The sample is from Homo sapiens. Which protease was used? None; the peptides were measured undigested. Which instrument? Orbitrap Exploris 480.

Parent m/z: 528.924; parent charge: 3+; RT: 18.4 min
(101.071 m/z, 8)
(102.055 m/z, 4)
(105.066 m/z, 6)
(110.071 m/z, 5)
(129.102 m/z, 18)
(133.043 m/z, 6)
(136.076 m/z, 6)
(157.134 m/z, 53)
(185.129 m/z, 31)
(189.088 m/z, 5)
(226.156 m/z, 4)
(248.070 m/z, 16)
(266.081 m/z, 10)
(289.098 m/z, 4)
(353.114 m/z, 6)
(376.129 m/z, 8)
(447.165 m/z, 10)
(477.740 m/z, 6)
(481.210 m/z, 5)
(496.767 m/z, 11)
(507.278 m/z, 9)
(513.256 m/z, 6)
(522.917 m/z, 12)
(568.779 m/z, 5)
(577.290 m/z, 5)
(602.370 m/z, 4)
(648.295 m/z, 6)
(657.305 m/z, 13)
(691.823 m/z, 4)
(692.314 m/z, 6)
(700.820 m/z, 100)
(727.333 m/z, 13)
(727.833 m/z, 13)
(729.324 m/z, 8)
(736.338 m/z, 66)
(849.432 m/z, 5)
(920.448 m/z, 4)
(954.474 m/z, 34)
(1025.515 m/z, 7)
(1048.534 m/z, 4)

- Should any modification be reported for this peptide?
  Yes, this peptide carries carbamidomethylation on C4 and carbamidomethylation on C13.

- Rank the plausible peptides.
  LASC[+57.0215]QAPKTFKSC[+57.0215]S
Estimated probability: 99%

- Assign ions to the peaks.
  y12++ = 700.82, y13++ = 736.34, a2 = 157.13, y8 = 954.47, b2 = 185.13, y2-H2O = 248.07, y13-H2O++ M+1 = 727.83, y11++ = 657.31, y13-H2O++ = 727.33, precursor-H2O+++ = 522.92, internal ASC[+57.0215]Q = 447.17, y2 = 266.08, y6 = 729.32, internal SC[+57.0215]Q = 376.13, Q immonium = 101.07, y9 = 1025.52, y12-NH3++ = 692.31, y3 = 353.11, y11-H2O++ = 648.30, C(cam) immonium = 133.04, y9++ = 513.26, y8++ = 477.74, y4 = 481.21, y10-NH3++ = 568.78, y10++ = 577.29, internal C[+57.0215]Q = 289.10, internal PKTFK = 602.37, internal PK = 226.16

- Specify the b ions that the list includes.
  b2.

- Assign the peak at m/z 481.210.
  What appears at m/z 481.210 is y4, namely the last 4 residues (KSCS), charge 1+.

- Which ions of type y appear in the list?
  y2, y3, y4, y6, y8, y9, y10, y11, y12 and y13.

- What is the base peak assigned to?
  That's y12++ at m/z 700.820, in other words the last 12 residues (SCQAPKTFKSCS), charge 2+.